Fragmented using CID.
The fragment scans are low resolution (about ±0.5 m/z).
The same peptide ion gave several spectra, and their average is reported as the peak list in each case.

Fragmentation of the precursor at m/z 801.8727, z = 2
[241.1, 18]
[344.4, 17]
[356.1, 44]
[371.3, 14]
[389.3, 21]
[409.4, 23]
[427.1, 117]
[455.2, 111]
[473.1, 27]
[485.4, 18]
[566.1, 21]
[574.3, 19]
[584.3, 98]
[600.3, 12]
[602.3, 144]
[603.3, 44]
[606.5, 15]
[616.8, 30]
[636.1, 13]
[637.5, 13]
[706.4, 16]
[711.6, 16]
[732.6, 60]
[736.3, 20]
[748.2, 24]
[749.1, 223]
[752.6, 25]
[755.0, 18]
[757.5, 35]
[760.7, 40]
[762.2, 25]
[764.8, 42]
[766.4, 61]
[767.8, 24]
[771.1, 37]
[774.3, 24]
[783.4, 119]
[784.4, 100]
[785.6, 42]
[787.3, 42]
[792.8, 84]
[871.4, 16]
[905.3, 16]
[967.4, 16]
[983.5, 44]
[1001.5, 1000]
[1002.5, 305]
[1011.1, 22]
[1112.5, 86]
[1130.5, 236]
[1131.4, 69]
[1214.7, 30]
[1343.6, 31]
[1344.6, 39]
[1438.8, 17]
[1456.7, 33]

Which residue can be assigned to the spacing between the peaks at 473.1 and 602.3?
The gap is 129.2, which matches glutamate (E), residue mass 129.0.

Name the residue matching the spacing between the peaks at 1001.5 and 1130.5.
For a gap of 129.0, the match is glutamate (E), with residue mass 129.0.

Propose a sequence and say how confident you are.
* EEDVEPTADDIEIK (prob. 99%)

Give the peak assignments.
241.1 (b2-18); 356.1 (b3-18); 389.3 (y3); 455.2 (b4-18); 473.1 (b4); 584.3 (b5-18); 602.3 (b5); 603.3 (b5 M+1); 792.8 (parent-18^2+); 871.4 (b8); 983.5 (y9-18); 1001.5 (y9); 1002.5 (y9 M+1); 1112.5 (y10-18); 1130.5 (y10); 1131.4 (y10 M+1); 1343.6 (b12); 1344.6 (y12)

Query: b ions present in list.
b4, b5, b8 and b12.